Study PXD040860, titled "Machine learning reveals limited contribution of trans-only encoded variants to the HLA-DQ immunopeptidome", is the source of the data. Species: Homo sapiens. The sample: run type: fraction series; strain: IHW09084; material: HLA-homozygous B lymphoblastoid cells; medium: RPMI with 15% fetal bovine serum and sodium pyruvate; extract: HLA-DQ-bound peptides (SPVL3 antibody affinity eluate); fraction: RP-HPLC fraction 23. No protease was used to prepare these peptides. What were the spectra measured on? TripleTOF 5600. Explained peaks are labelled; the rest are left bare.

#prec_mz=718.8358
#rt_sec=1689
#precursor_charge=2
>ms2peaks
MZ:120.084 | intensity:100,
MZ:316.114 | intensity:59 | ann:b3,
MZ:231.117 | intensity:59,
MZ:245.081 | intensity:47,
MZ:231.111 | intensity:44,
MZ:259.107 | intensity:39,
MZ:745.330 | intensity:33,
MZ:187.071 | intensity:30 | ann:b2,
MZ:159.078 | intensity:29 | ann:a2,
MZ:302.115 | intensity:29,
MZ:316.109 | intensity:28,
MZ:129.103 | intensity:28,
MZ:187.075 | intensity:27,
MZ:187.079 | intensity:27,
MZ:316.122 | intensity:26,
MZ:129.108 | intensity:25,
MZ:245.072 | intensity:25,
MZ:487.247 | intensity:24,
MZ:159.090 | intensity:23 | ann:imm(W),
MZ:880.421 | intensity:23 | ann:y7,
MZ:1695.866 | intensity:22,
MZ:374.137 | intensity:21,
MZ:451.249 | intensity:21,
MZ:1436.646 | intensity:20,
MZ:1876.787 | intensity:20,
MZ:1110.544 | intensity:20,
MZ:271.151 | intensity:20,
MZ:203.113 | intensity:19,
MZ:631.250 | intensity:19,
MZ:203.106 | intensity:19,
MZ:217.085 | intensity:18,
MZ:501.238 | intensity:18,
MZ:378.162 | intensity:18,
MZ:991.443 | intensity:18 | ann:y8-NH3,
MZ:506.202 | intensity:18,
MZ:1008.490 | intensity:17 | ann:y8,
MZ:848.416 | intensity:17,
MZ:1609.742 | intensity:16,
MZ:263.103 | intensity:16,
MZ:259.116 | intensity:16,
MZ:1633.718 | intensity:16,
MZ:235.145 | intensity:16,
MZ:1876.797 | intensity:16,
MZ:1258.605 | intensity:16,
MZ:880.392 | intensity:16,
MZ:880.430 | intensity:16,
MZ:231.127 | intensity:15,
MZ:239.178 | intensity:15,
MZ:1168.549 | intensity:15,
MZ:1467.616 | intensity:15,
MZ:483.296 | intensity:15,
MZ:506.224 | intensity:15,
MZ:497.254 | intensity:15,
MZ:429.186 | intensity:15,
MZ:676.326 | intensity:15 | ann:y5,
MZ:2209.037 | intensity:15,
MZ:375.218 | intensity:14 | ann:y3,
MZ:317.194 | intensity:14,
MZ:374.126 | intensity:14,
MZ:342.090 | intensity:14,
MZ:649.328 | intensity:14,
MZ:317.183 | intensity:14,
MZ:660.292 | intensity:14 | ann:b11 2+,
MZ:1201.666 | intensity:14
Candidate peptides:
1. GEELQGFWDKEV: 99%
Modifications: none; Share of listed intensity explained: 17%; Source protein: ATP-binding cassette sub-family C member 4 (ABCC4, O15439); Protein positions: 57-68; Taxon: Homo sapiens; Stretches of unproven order: G1-E2, G6-F7, W8-D9, K10-E11